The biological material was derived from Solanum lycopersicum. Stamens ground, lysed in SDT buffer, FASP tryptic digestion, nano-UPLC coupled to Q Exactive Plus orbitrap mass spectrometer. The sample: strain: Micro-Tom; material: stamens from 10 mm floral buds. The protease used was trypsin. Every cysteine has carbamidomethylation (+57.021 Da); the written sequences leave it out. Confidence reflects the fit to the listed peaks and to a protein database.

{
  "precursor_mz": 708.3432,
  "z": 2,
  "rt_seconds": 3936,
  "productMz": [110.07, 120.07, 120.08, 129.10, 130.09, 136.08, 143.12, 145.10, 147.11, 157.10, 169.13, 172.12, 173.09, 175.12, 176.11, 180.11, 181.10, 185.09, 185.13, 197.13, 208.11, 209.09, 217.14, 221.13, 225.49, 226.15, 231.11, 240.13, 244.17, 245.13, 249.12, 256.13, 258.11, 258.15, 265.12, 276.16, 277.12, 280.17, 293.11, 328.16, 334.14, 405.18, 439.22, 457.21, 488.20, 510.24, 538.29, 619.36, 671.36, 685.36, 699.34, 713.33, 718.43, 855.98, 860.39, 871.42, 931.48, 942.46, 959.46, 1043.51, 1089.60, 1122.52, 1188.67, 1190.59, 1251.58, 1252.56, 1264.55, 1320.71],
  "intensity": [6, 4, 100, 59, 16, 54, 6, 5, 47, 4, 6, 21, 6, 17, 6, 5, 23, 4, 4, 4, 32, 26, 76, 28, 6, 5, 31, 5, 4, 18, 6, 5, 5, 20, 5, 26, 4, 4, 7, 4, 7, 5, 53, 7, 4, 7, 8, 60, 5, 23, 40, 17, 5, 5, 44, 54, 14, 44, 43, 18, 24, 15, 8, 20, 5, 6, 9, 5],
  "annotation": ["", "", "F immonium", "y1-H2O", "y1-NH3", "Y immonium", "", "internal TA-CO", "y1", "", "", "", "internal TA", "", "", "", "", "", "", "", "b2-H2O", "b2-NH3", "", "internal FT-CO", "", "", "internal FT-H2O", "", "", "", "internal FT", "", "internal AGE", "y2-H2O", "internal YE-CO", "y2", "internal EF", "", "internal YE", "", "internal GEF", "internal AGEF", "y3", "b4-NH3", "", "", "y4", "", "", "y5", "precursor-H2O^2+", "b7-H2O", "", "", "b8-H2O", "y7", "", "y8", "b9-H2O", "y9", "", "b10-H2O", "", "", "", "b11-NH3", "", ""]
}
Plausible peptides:
1. QPFTAGEFVYEK (0.99)
PTMs: none | Formula: C67H94N14O20 | Mass error: -3.6 ppm | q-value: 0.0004 | Protein: Phosphoglycerate mutase family protein (LOC101243998, A0A3Q7GLU0) | Position in protein: 235-246 | Observed mass: 1414.672 Da | Order not fixed by the main ion series: Q1-F3, G6-E7
Likely also present: MIATQEEMVENKVPLAYR (3+), giving 175.12 y1 | 245.13 b2 | 619.36 y5 | 718.43 y6 | 1089.60 y9 | 1188.67 y10